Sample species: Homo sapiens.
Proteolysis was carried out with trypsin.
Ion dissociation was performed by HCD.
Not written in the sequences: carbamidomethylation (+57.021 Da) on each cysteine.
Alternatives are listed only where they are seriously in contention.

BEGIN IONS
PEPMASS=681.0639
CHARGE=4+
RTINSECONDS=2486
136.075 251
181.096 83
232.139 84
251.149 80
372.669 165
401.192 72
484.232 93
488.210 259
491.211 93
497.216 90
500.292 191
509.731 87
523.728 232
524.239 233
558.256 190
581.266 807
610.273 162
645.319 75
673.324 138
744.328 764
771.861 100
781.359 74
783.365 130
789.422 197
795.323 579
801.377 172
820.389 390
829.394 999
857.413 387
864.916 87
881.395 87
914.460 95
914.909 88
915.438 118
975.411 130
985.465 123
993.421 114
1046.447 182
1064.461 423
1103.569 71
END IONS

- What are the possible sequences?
    LHEADNDPTAPPYDSIQIYGYEGR (prob. 99%)

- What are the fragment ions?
  y2 = 232.139, y3++ = 181.096, y4 = 524.239, y5 = 581.266, y6 = 744.328, y6++ = 372.669, y7 = 857.413, y8 = 985.465, y14++ = 829.394, y15++ = 864.916, y16++ = 915.438, b2 = 251.149, b7 = 795.323, b9 = 993.421, b9++ = 497.216, b10 = 1064.461, y8-H2O++ = 484.232, y13-H2O++ = 771.861, y14-H2O++ = 820.389, b9-H2O = 975.411, b9-H2O++ = 488.210, b10-H2O = 1046.447, b10-H2O++ = 523.728, imm. Y = 136.075

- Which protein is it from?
  Cadherin-8 (CDH8, P55286), residues 729 to 752.

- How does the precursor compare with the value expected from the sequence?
  A theoretical m/z of 681.0661 puts the error at -3.3 ppm.

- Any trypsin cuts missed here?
  None.